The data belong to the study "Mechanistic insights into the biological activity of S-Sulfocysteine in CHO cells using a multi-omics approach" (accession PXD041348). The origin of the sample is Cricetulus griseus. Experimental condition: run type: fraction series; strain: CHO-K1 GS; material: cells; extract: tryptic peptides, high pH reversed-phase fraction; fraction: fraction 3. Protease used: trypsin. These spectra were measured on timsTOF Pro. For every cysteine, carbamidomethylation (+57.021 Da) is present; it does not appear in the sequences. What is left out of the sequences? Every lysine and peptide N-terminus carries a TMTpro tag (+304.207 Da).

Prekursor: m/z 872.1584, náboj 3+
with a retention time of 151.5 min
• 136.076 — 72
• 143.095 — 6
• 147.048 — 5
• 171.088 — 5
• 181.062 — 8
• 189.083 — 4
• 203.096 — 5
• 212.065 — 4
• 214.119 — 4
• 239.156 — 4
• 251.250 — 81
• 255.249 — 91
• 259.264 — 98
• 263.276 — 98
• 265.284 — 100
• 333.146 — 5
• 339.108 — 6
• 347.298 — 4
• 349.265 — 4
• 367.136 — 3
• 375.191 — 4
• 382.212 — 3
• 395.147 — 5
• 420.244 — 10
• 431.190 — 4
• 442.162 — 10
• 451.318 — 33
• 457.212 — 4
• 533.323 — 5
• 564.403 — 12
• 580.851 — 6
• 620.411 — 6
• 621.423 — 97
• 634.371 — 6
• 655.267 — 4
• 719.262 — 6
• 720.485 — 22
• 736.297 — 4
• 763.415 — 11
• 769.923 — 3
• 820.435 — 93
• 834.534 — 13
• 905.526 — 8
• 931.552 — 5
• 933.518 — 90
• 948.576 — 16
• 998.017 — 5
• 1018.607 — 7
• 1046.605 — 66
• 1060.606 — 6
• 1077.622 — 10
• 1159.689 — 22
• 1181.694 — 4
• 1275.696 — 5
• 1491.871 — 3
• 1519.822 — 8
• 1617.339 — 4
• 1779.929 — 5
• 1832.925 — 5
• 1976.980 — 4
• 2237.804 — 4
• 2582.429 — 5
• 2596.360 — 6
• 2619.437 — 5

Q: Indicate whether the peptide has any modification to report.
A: The answer is no.

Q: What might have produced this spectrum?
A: DLTEGLLLYNTENNVGLK (99%)

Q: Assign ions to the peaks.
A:
  136.076 immonium Y
  214.119 int NV
  420.244 b(1)
  451.318 y(1)
  533.323 b(2)
  564.403 y(2)
  621.423 y(3)
  634.371 b(3)
  720.485 y(4)
  763.415 b(4)
  820.435 b(5)
  834.534 y(5)
  905.526 a(6)
  931.552 y(6)-17
  933.518 b(6)
  948.576 y(6)
  1018.607 a(7)
  1046.605 b(7)
  1077.622 y(7)
  1159.689 b(8)
  1519.822 b(11)-18